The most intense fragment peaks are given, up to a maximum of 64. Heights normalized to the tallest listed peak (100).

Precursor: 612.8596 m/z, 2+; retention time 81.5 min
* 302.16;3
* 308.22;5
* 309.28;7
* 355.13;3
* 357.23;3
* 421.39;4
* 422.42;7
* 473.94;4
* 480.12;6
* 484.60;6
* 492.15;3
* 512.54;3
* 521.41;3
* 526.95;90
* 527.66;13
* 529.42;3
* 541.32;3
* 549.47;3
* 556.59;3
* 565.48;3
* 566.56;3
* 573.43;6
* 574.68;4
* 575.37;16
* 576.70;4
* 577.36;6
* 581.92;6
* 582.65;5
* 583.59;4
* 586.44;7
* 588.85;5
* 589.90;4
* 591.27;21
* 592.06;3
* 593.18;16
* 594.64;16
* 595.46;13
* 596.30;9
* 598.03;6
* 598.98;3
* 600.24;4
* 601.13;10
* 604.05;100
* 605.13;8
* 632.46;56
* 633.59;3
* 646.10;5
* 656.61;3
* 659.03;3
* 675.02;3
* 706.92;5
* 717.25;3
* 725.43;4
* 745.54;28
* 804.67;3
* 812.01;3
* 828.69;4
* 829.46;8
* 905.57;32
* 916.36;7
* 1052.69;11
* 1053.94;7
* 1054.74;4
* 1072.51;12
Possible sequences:
* ATFC[Carbamidomethyl]LPILGVK[Label:13C(6)]: almost certain
Modified residues: carbamidomethylation on C4 and a heavy SILAC label on K11 | Chemical formula: C51[13C]6H95N13O14S | Calculated mass: 1223.7043 Da | Explained intensity: 60% | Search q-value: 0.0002
Peak annotations: [(604.05, "precursor-H2O^2+"), (526.95, "y9^2+"), (632.46, "y6"), (905.57, "y8"), (745.54, "y7"), (575.37, "b5-H2O"), (593.18, "b5"), (1072.51, "b10"), (1052.69, "y9"), (309.28, "y3"), (916.36, "b8"), (422.42, "y4"), (480.12, "b4"), (302.16, "b3-H2O"), (633.59, "y6 isotope")]

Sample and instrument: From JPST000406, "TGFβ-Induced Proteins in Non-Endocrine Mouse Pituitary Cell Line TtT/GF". The sample was prepared from Mus musculus. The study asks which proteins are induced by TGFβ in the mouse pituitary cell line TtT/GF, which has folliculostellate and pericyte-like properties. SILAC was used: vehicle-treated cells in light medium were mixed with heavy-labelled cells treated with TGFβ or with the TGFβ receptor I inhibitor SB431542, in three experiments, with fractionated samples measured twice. The protein sample was treated with trypsin for digestion. Data were collected on LTQ Orbitrap. The fragment scans are low resolution (about ±0.5 m/z).